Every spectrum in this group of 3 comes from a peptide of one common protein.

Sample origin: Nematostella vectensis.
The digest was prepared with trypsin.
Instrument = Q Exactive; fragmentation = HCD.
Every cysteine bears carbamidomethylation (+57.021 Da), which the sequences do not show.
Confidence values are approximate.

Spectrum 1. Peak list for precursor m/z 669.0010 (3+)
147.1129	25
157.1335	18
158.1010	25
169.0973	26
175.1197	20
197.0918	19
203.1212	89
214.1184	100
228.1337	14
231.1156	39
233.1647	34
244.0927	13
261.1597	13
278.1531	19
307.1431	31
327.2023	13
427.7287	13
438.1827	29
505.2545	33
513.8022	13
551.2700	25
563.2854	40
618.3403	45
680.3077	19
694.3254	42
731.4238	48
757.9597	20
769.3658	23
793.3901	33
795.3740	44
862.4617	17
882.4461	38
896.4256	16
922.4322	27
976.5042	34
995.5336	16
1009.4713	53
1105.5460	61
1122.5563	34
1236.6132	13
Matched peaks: 147.1129 (y(1) +K), 278.1531 (y(2) +M), 563.2854 (y(5) +GEV), 694.3254 (y(6) +M), 795.3740 (y(7) +T), 896.4256 (y(8) +T), 261.1597 (b(2) +LF), 769.3658 (b(6)), 882.4461 (b(7) +L), 995.5336 (b(8) +L), 1105.5460 (y(10)-H2O), 233.1647 (a(2))
Suggested sequence: LFNQHELLNTTMGEVMK
Estimated confidence: firm, 99%

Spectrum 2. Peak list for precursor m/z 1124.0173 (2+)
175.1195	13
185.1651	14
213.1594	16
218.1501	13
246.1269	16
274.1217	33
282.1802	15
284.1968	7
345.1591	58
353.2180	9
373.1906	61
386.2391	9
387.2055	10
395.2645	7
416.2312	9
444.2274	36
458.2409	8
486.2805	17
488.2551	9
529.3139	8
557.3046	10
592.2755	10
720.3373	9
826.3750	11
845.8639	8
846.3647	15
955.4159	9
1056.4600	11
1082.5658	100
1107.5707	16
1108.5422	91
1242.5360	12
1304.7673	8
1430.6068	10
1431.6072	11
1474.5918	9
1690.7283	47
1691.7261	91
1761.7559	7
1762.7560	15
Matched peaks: 218.1501 (y(2) +AK), 592.2755 (y(5) +CVD), 826.3750 (y(7) +YA), 955.4159 (y(8) +E), 1056.4600 (y(9) +T), 1242.5360 (y(10) +W), 1430.6068 (y(12) +GM), 1690.7283 (y(14) +PY), 845.8639 (y(14)^2+), 1761.7559 (y(15) +A), 213.1594 (b(2) +VI), 373.1906 (b(3) +C), 486.2805 (b(4) +L), 557.3046 (b(5) +A), 185.1651 (a(2)), 529.3139 (a(5)), 282.1802 (LAP internal), 345.1591 (CLA internal), 387.2055 (ICL internal), 458.2409 (ICLA internal), 846.3647 (y(14)^2+ 13C), 1431.6072 (y(12) 13C), 1691.7261 (y(14) 13C), 1762.7560 (y(15) 13C)
Suggested sequence: VICLAPYGMWTEYACVDAK
Estimated confidence: firm, 99%

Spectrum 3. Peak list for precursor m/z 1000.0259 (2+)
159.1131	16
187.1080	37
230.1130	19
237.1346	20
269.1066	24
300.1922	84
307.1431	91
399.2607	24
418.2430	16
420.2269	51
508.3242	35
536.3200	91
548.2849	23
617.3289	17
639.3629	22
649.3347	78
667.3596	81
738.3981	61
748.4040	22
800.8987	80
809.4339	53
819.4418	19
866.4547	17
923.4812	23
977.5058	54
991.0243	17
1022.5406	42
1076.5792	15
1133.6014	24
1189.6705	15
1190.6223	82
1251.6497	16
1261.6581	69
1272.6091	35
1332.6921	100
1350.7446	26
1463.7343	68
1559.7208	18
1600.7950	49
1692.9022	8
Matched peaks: 307.1431 (y(2) +CK), 420.2269 (y(3) +I), 548.2849 (y(4) +Q), 649.3347 (y(5) +T), 748.4040 (y(6) +V), 819.4418 (y(7) +A), 977.5058 (y(9) +GT), 1076.5792 (y(10) +V), 1133.6014 (y(11) +G), 1190.6223 (y(12) +G), 1261.6581 (y(13) +A), 1332.6921 (y(14) +A), 1463.7343 (y(15) +M), 1600.7950 (y(16) +H), 800.8987 (y(16)^2+), 187.1080 (b(2) +SV), 300.1922 (b(3) +L), 399.2607 (b(4) +V), 536.3200 (b(5) +H), 667.3596 (b(6) +M), 738.3981 (b(7) +A), 809.4339 (b(8) +A), 866.4547 (b(9) +G), 923.4812 (b(10) +G), 1022.5406 (b(11) +V), 1251.6497 (b(14) +GTA), 1692.9022 (b(18)), 617.3289 (b(14)-H2O^2+), 159.1131 (a(2)), 508.3242 (a(5)), 639.3629 (a(6)), 991.0243 (precursor-H2O^2+), 230.1130 (TQ internal), 237.1346 (VH internal), 269.1066 (HM internal)
Suggested sequence: SVLVHMAAGGVGTAVTQICK
Estimated confidence: firm, 99%

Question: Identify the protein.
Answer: Enoyl reductase (ER) domain-containing protein (NEMVEDRAFT_v1g86996, A7RMP3).

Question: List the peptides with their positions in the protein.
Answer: VICLAPYGMWTEYACVDAK (123-141), SVLVHMAAGGVGTAVTQICK (180-199), LFNQHELLNTTMGEVMK (327-343).

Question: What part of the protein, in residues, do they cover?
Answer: Coverage = 56/388 residues = 14%.